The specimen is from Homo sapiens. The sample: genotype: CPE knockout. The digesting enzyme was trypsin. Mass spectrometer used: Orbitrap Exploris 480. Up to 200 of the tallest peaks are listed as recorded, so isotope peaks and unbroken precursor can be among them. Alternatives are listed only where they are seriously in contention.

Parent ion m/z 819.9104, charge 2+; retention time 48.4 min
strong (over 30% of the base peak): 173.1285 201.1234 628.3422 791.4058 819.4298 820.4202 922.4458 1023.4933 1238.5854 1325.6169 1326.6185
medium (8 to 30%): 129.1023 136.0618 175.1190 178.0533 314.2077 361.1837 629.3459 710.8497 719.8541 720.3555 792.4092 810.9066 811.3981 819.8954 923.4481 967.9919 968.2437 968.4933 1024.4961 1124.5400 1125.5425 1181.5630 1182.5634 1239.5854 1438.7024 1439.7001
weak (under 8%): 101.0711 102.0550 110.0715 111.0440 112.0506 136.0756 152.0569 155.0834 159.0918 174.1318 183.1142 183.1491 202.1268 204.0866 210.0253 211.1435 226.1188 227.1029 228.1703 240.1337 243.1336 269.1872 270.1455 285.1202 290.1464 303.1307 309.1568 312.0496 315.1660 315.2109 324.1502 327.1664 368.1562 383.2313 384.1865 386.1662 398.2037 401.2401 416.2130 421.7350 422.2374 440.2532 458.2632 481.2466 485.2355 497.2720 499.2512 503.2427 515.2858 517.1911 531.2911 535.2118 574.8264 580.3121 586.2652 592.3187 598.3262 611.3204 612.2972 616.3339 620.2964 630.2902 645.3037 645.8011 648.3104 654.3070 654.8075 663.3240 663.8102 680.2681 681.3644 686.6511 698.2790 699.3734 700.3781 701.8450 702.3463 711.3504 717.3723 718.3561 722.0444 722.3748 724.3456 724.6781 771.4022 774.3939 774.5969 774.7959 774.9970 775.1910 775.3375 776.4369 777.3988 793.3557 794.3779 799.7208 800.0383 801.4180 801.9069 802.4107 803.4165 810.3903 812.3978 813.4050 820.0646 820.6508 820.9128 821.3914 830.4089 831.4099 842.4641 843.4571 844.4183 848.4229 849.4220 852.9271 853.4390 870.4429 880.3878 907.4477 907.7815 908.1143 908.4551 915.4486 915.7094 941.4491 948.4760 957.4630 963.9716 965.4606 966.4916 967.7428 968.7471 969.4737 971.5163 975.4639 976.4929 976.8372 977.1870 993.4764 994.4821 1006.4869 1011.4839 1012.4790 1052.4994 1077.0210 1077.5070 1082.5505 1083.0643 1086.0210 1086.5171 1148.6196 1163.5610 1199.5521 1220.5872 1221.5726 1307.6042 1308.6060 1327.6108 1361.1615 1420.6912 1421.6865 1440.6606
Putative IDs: {"TVLSGGTTMYPGIADR": 0.99}
PTMs: none
Backbone bonds with an ion: 13 of 15
Observed mass: 1637.806 Da
Cleavage: one end was not made by the enzyme
Stretches of unproven order: T1-V2, G12-I13
Marked peaks:
mz,ion
628.34,y6
201.12,b2
1325.62,y13
173.13,a2
791.41,y7
1238.59,y12
1023.49,y9
820.42,a9
1326.62,y13 iso1
922.45,y8
1181.56,y11
1438.70,y14
1239.59,y12 iso1
1124.54,y10
629.35,y6 iso1
314.21,b3
1024.50,y9 iso1
719.85,y14++
792.41,y7 iso1
1439.70,y14 iso1
361.18,y3
1182.56,y11 iso1
175.12,y1
923.45,y8 iso1
720.36,y14++ iso1
710.85,y14-H2O++
811.40,precursor-NH3++
810.91,precursor-H2O++
1125.54,y10 iso1
1307.60,y13-H2O
711.35,y14-H2O++ iso1
401.24,b4
830.41,b9-H2O
699.37,b8-H2O
993.48,b10-H2O
531.29,y5
654.31,y13-H2O++
202.13,b2 iso1
598.33,b7-H2O
1011.48,b10
497.27,b6-H2O
1308.61,y13-H2O iso1
290.15,y2
611.32,y6-NH3
616.33,b7
848.42,b9
174.13,a2 iso1
1420.69,y14-H2O
383.23,b4-H2O
994.48,b10-H2O iso1
440.25,b5-H2O
717.37,b8
1012.48,b10 iso1
1421.69,y14-H2O iso1
303.13,int(SGGT)
515.29,b6
831.41,b9-H2O iso1
136.08,imm Y
1163.56,y11-H2O
1327.61,y13 iso2
654.81,y13-H2O++ iso1
700.38,b8-H2O iso1
315.17,int(LSGG)
315.21,b3 iso1
458.26,b5
183.11,b2-H2O
849.42,b9 iso1
155.08,int(PG)
503.24,y9-H2O++